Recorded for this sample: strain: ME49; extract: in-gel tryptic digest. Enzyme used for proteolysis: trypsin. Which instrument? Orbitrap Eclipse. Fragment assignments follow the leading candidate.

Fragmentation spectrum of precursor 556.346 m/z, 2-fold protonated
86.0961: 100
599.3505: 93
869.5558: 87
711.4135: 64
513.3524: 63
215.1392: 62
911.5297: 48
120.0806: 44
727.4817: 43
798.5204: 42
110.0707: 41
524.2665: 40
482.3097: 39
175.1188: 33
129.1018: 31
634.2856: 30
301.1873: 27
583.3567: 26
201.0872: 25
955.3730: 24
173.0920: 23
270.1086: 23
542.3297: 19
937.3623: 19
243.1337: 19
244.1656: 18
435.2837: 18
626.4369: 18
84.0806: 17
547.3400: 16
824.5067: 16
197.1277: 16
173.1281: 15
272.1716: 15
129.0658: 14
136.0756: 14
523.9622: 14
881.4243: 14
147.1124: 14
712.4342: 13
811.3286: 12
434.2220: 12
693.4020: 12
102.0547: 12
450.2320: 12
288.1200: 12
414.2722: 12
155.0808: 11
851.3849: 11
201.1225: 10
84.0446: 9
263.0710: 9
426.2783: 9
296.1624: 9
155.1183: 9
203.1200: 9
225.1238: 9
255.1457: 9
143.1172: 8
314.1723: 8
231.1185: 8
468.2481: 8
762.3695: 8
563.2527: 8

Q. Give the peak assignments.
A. imm(L/I) 86.0961, b6 599.3505, y8 869.5558, y4 513.3524, a2 215.1392, y6 727.4817, y7 798.5204, y1 175.1188, int AT 173.0920, b2 243.1337, y8++ 435.2837, y5 626.4369, imm(K-NH3) 84.0806, p-H2O++ 547.3400, a1 102.0547, int AT-H2O 155.0808, imm(E-H2O) 84.0446, y8-H2O++ 426.2783, b3-H2O 296.1624, b2-H2O 225.1238, b3 314.1723, b5-H2O 468.2481

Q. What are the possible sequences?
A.
1) EIAATLPLKR | 99%
Probably mixed in: AESIQTPLPR, 2+, precursor 556.31. Ions: b2 201.0872, y2 272.1716, b3 288.1200, y4 482.3097, y5 583.3567, y6 711.4135, y8 911.5297